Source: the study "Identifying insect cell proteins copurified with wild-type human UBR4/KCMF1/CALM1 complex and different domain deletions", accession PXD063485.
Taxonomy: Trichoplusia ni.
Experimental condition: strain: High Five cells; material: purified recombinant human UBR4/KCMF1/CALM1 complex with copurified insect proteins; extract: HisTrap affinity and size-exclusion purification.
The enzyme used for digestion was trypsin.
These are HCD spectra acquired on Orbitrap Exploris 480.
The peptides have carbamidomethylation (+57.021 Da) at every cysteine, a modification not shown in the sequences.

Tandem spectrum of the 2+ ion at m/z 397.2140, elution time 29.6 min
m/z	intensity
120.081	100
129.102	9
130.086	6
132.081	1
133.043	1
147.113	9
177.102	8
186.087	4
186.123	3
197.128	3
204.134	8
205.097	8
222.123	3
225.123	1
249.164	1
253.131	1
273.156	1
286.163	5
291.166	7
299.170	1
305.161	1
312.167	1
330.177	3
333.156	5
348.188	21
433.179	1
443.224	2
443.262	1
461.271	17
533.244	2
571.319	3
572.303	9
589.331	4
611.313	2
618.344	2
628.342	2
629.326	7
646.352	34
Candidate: FGQLGSGK [99%]
Chemical formula: C35H56N10O11 | Backbone bonds with an ion: 7 of 7 | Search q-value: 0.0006 | Source protein: Brain tumor protein-like (LOC113508404, A0A7E5X1Z5) | Residues: 597-604 | Organism: Trichoplusia ni | Order taken from the database: none
Fragment ions:
- 120.081: imm(F)
- 646.352: y7
- 348.188: y4
- 461.271: y5
- 129.102: y1-H2O
- 147.113: y1
- 572.303: y6-NH3
- 177.102: a2
- 205.097: b2
- 204.134: y2
- 291.166: y3
- 629.326: y7-NH3
- 130.086: y1-NH3
- 333.156: b3
- 286.163: y6-H2O²⁺
- 589.331: y6
- 186.087: int GQ
- 571.319: y6-H2O
- 330.177: y4-H2O
- 186.123: y2-H2O
- 628.342: y7-H2O
- 299.170: int GQL
- 443.262: y5-H2O
- 305.161: a3
- 273.156: y3-H2O